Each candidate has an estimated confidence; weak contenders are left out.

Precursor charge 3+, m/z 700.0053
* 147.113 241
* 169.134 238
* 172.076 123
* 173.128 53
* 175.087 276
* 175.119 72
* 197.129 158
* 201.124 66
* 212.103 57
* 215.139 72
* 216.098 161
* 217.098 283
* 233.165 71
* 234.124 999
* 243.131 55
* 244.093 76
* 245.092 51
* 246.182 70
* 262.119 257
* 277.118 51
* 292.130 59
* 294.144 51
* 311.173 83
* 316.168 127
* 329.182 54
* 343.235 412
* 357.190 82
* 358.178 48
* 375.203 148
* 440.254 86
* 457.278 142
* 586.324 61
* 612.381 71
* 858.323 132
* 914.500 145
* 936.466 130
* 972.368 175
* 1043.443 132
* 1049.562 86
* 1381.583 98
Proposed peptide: NFLSGSDDNVISQIENPVK plus a sodium ion in place of a proton (+21.982 Da), site not determined [high, 90%]
Observed mass: 2096.994 Da
Fragment annotation: 147.113 -> y1; 246.182 -> y2; 343.235 -> y3; 457.278 -> y4; 586.324 -> y5; 914.500 -> y8; 262.119 -> b2; 375.203 -> b3; 858.323 -> b8; 972.368 -> b9; 440.254 -> y4-NH3; 245.092 -> b2-NH3; 357.190 -> b3-H2O; 358.178 -> b3-NH3; 234.124 -> a2; 169.134 -> PV-CO internal; 173.128 -> LS-CO internal; 197.129 -> PV internal; 201.124 -> LS internal; 212.103 -> NP internal; 216.098 -> SQ internal; 244.093 -> EN internal; 311.173 -> NPV internal; 329.182 -> ISQ internal

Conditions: Proteolysis: trypsin. Note that fragmentation was by HCD.